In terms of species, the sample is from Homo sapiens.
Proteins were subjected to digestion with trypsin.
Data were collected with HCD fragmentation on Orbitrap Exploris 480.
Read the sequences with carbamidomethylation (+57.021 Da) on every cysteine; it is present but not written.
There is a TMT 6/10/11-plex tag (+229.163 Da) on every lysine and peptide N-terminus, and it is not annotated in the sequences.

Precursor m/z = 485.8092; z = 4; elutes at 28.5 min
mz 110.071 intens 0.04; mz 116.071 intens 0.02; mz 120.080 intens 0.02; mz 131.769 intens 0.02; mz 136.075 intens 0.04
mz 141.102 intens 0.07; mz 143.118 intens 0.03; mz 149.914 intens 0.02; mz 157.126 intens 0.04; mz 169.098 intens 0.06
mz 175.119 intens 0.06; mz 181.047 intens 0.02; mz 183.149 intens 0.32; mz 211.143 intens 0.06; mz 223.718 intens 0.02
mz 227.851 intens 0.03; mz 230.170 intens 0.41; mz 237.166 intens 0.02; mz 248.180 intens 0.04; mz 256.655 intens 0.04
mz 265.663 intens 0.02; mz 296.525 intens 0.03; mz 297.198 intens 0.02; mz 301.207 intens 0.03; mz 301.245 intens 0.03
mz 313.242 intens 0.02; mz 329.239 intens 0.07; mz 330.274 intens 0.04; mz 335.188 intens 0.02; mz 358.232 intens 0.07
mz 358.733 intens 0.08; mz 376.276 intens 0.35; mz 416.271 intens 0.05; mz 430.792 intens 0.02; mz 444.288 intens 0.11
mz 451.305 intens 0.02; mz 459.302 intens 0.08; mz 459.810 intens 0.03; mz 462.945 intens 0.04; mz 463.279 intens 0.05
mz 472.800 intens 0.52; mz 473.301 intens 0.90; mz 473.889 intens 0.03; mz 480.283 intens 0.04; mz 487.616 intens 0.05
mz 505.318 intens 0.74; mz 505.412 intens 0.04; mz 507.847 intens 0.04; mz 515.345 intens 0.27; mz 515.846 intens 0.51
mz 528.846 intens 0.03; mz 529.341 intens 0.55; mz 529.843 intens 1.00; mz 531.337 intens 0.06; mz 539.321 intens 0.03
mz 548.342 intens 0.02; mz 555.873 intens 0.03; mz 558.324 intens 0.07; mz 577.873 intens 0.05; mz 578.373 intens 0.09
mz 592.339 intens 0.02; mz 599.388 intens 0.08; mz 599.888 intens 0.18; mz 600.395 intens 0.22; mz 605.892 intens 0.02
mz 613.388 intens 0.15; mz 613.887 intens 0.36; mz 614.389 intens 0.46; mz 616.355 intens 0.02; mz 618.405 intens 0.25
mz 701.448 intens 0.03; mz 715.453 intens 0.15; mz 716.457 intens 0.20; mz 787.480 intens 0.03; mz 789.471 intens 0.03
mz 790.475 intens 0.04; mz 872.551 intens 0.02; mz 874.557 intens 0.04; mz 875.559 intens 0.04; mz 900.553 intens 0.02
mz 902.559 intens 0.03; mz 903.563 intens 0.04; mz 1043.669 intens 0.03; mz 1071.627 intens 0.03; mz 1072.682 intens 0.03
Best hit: VSNKGLPAPIEK, 99%
Modified residues: only the fixed ones; Chemical formula: C80[13C]12H157N18[15N]3O23; Calculated mass: 1939.2075 Da; Precursor error: +0.1 ppm; Explained intensity: 37%; Backbone bonds with an ion: 10 of 11; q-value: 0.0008; Protein: Immunoglobulin heavy constant gamma 2 (IGHG2, P01859); Location: 202-213; Measured neutral mass: 1939.208 Da
Explained peaks:
tag ion: 230.170
a1: 301.245
b1: 329.239
y4++: 358.232
y1: 376.276
b2: 416.271
b4++: 444.288
b5++: 472.800
y2: 505.318
b6++: 529.341
b7++: 577.873
y3-H2O: 600.395
b8++: 613.388
y3: 618.405
y4: 715.453